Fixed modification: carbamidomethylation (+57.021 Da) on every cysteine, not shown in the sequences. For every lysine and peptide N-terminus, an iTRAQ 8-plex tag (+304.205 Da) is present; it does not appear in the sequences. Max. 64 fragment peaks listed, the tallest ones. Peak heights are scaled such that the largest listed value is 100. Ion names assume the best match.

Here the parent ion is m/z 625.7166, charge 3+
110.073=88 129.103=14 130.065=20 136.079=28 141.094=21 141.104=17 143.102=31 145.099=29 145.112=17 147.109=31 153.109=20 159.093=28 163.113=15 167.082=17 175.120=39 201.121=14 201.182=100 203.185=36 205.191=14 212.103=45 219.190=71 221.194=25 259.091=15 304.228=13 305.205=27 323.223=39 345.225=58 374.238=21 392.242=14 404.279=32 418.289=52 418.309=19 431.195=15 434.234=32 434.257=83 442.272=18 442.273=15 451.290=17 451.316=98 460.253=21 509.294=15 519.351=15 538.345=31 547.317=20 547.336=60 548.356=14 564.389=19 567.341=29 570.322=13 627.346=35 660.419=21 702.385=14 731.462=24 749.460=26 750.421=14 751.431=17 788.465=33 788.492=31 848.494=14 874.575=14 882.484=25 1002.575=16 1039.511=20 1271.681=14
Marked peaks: 451.316 [y1+] | 874.575 [y5+] | 434.257 [b1+] | 547.336 [b2+] | 660.419 [b3+] | 731.462 [b4+] | 788.492 [b5+] | 519.351 [a2+]
Peptide: EIIAGVNPNVIK
Certainty: confident
Elemental formula: C71[13C]14H147N21[15N]2O23
Precursor mass error: -9.1 ppm
Matched intensity: 19%
Protein match: Lipoxygenase (Ahy_A09g045487, A0A445BMH5)
Position in protein: 376-387

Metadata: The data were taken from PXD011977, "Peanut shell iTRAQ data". The biological source of the sample is Arachis hypogaea. Sample details: run type: fraction series; material: shell; extract: high-pH reversed-phase peptide fraction; itraq channels: mixed treatment conditions. The proteins underwent trypsin digestion. Source instrument: TripleTOF 5600.